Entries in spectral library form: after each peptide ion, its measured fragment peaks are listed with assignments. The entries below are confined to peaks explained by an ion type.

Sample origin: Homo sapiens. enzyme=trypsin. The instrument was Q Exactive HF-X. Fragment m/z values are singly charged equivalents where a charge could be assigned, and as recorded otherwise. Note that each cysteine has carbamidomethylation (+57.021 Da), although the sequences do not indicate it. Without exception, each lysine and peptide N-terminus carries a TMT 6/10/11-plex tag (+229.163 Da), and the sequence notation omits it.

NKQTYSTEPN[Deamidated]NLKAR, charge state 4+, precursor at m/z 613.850
(102.055) 2 "imm E"
(112.087) 2 "imm R-NH3"
(136.076) 4 "imm Y"
(158.092) 2 "y1-NH3"
(175.119) 15 "y1"
(230.170) 14 "whole tag"
(344.213) 3 "b1"
(415.268) 3 "b3++"
(581.834) 2 "b6-H2O++"
(701.470) 3 "b2"
(801.533) 2 "a3"
(813.513) 4 "y5-NH3"
(830.541) 58 "y5"
(902.581) 3 "a4"
(930.577) 7 "b4"
(945.568) 6 "y6"
(1042.621) 21 "y7"
(1065.647) 3 "a5"
(1093.639) 5 "b5"
(1180.673) 7 "b6"
(1253.723) 2 "a7"
(1263.709) 4 "b7-H2O"
(1281.720) 7 "b7"
(1359.741) 2 "y10"
(1382.767) 6 "a8"
(1392.751) 4 "b8-H2O"
(1410.763) 19 "b8"
(1522.805) 2 "y11"
(1622.844) 15 "b10"
(2452.373) 100 "parent"
ID confidence: 99%